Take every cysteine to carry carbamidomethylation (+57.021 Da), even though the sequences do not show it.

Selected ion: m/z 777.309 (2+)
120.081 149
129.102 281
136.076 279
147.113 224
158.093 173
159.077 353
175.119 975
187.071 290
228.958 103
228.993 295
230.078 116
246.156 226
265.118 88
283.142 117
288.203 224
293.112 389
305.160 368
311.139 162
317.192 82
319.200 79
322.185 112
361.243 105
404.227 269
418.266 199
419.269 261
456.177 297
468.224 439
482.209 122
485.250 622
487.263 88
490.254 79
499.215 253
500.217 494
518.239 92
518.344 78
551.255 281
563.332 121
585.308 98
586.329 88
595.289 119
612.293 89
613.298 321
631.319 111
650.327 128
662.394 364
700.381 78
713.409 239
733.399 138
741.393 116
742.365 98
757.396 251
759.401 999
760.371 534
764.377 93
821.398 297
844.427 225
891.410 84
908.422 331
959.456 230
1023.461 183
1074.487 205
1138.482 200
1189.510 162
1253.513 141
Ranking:
- DANDDDSGNVM[Oxidation]SAAR [99%]
Elemental formula: C57H92N20O29S
Calculated monoisotopic mass: 1552.6060 Da
Bonds covered: 13 of 14
Stretches of unproven order: D1-A2
Ions assigned: y1-NH3 at 158.09 | a2 at 159.08 | y1 at 175.12 | b2 at 187.07 | y2 at 246.16 | y3 at 317.19 | y4 at 404.23 | y5-CH4SO at 487.26 | y5 at 551.26 | y6-CH4SO at 586.33 | y6 at 650.33 | y8-CH4SO at 757.40 | y7 at 764.38 | y8 at 821.40 | y9-CH4SO at 844.43 | y9-NH3 at 891.41 | y9 at 908.42 | y10-CH4SO at 959.46 | y10 at 1023.46 | y11-CH4SO at 1074.49 | y11 at 1138.48 | y12-CH4SO at 1189.51 | y12 at 1253.51

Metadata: The peptides come from proteins digested with trypsin. Acquired on Orbitrap Exploris 480 with HCD.